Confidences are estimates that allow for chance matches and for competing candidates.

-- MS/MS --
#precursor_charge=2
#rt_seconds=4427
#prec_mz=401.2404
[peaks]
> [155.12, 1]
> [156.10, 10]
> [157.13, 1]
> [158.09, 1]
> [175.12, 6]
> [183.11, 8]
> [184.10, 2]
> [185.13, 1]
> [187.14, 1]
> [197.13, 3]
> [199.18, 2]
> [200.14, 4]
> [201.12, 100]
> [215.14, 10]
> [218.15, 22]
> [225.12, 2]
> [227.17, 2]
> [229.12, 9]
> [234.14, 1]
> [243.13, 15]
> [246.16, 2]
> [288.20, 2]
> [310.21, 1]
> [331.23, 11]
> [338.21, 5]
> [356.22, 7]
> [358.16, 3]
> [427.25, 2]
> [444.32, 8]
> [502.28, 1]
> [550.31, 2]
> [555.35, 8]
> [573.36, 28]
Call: DIELLAK
Probability correct: 98%
Mods: none
Molecular formula: C36H64N8O12
Mass error: +2.3 ppm
Cleavages seen: 4 of 6
Neutral mass: 800.466 Da
Fragment assignments:
157.13: int. LA-CO
185.13: int. LA
199.18: int. LL-CO
200.14: y_2-H2O
201.12: a_2
215.14: int. IE-CO
218.15: y_2
225.12: int. IE-H2O
227.17: int. LL
229.12: b_2
243.13: int. IE
331.23: y_3
338.21: int. IEL-H2O
356.22: int. IEL
358.16: b_3
427.25: int. ELLA
444.32: y_4
555.35: y_5-H2O
573.36: y_5

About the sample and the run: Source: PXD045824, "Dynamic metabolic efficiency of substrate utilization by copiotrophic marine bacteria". Organisms in this study: Alteromonas macleodii and Ruegeria pomeroyi DSS-3. Sample details: strain: DSS-3; material: cells; medium: acetate. Peptides were generated by digestion with trypsin. For these measurements the instrument was Orbitrap Fusion.